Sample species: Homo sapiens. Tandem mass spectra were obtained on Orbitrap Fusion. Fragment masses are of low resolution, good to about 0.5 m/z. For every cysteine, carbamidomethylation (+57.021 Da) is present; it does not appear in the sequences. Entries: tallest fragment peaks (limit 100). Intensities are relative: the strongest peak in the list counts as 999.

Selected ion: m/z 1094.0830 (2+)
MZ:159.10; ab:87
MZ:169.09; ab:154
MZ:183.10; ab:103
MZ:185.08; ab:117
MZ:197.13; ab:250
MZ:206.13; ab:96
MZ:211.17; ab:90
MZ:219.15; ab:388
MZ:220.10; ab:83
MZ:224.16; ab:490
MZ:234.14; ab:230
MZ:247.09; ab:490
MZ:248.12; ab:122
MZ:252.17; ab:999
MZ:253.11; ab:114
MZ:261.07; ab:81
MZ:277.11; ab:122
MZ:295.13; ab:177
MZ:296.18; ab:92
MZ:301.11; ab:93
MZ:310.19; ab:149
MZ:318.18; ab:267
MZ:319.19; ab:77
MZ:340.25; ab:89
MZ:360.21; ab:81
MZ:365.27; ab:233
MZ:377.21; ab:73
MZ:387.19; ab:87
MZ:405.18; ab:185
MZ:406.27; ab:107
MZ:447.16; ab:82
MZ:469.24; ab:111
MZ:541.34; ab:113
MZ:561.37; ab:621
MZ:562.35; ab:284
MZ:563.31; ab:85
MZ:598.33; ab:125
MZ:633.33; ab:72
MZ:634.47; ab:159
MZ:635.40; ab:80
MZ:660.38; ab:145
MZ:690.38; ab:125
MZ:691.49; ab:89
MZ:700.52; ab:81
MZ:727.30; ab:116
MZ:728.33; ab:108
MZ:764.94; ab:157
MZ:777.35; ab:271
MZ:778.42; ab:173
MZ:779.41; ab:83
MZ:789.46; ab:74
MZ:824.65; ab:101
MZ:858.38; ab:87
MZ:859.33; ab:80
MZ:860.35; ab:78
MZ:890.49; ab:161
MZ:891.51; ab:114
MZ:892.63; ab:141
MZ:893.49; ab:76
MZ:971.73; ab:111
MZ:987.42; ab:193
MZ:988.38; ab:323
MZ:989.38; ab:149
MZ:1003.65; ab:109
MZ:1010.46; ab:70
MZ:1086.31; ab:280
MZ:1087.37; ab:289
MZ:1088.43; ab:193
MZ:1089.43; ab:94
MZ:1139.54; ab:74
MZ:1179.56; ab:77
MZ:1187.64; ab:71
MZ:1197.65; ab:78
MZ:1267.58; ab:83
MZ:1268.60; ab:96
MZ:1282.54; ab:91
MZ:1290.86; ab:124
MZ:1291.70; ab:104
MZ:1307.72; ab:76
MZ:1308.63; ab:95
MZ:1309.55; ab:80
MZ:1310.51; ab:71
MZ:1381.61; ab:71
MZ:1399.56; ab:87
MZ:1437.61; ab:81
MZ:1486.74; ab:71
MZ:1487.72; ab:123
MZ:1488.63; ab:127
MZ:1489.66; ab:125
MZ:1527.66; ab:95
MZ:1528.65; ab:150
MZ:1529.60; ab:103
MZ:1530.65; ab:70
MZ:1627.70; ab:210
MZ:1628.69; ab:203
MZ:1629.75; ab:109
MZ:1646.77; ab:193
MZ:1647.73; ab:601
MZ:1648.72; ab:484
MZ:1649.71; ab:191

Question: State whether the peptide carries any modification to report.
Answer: Yes. To report: a heavy SILAC label on K5 and a heavy SILAC label on K19.

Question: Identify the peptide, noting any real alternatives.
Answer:
1. FVASK[+8.0142]PLEEEEMEVPVLPK[+8.0142] | 0.99

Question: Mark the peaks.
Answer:
252.17  y(2)
561.37  y(5)
247.09  b(2)
219.15  a(2)
562.35  y(5) isotope
318.18  b(3)
365.27  y(3)
234.14  y(2)-H2O
1646.77  y(14)
405.18  b(4)
634.47  b(11)++
660.38  y(6)
541.34  b(5)
1527.66  b(13)
387.19  b(4)-H2O
1267.58  b(11)
1307.72  y(11)
789.46  y(7)
377.21  a(4)
1381.61  b(12)-NH3

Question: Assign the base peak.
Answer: m/z 252.17 corresponds to y(2), i.e. the last 2 residues (PK), charge 1+.

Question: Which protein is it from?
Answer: Nuclear pore complex protein Nup153 (NUP153, P49790), residues 456 to 474.

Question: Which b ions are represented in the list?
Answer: b2, b3, b4, b5, b11 and b13.